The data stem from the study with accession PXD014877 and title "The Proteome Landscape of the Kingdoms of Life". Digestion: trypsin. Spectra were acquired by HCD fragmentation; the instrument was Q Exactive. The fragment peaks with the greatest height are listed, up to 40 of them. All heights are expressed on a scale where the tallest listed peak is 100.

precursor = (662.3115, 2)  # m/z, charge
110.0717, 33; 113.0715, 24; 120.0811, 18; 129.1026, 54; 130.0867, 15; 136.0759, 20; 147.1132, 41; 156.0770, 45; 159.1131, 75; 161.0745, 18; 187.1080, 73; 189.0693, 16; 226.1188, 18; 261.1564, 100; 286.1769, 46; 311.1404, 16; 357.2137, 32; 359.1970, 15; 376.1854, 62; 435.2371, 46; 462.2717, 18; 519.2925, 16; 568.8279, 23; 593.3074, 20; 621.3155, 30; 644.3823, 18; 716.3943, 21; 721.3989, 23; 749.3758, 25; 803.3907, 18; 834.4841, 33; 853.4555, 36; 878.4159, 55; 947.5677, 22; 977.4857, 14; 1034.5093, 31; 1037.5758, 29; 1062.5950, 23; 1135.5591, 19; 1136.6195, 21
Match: GMTGVEQWPYR - high, 99%
Chemical formula: C59H86N16O17S; Theoretical neutral mass: 1322.6078 Da; Error: +0.5 ppm; Cleavages seen: 7 of 10; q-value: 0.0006; Observed mass: 1322.608 Da; Residues the ladder does not order: G1-M2, P9-R11
Identified fragments:
110.0717, 33 ?; 113.0715, 24 ?; 120.0811, 18 ?; 129.1026, 54 ?; 130.0867, 15 ?; 136.0759, 20 imm(Y); 147.1132, 41 ?; 156.0770, 45 ?; 159.1131, 75 ?; 161.0745, 18 a2; 187.1080, 73 ?; 189.0693, 16 b2; 226.1188, 18 ?; 261.1564, 100 ?; 286.1769, 46 ?; 311.1404, 16 ?; 357.2137, 32 ?; 359.1970, 15 ?; 376.1854, 62 ?; 435.2371, 46 y3; 462.2717, 18 ?; 519.2925, 16 ?; 568.8279, 23 ?; 593.3074, 20 ?; 621.3155, 30 y4; 644.3823, 18 ?; 716.3943, 21 ?; 721.3989, 23 ?; 749.3758, 25 y5; 803.3907, 18 ?; 834.4841, 33 ?; 853.4555, 36 ?; 878.4159, 55 y6; 947.5677, 22 ?; 977.4857, 14 y7; 1034.5093, 31 y8; 1037.5758, 29 ?; 1062.5950, 23 ?; 1135.5591, 19 y9; 1136.6195, 21 ?